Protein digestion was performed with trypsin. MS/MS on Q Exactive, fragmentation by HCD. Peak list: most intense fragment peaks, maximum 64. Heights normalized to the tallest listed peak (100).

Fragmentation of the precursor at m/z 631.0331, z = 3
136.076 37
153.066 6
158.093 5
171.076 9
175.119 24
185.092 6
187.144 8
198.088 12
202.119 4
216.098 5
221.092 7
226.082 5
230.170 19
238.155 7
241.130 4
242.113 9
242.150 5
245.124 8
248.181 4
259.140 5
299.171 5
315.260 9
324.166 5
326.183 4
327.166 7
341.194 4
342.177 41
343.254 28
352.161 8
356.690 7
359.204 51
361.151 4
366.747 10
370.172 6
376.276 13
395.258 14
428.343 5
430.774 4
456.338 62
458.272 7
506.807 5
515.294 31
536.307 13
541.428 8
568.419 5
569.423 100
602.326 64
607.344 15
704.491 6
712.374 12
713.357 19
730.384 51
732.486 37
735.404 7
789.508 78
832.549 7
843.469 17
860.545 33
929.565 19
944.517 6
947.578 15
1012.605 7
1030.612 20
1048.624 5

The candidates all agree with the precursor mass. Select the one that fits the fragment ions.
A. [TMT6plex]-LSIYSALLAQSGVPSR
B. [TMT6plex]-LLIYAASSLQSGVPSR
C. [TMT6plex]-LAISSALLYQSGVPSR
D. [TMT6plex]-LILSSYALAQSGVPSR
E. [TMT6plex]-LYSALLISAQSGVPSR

Result: B, [TMT6plex]-LLIYAASSLQSGVPSR. The matched b and y ions number 7 for A, 12 for B, 7 for C, 9 for D and 7 for E.

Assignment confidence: near certain
Interpreted peaks:
| m/z | ion |
|---|---|
| 175.119 | y1 |
| 359.204 | y3 |
| 458.272 | y4 |
| 515.294 | y5 |
| 602.326 | y6 |
| 730.384 | y7 |
| 843.469 | y8 |
| 343.254 | b1 |
| 456.338 | b2 |
| 569.423 | b3 |
| 732.486 | b4 |
| 1048.624 | b8 |
| 158.093 | y1-NH3 |
| 245.124 | y2-NH3 |
| 341.194 | y3-H2O |
| 342.177 | y3-NH3 |
| 712.374 | y7-H2O |
| 713.357 | y7-NH3 |
| 356.690 | y7-H2O(2+) |
| 1030.612 | b8-H2O |
| 315.260 | a1 |
| 428.343 | a2 |
| 541.428 | a3 |
| 704.491 | a4 |
| 185.092 | PS internal |
| 198.088 | QS-H2O internal |
| 216.098 | QS internal |
| 242.150 | LQ internal |
| 136.076 | imm. Y |
| 230.170 | tag ion |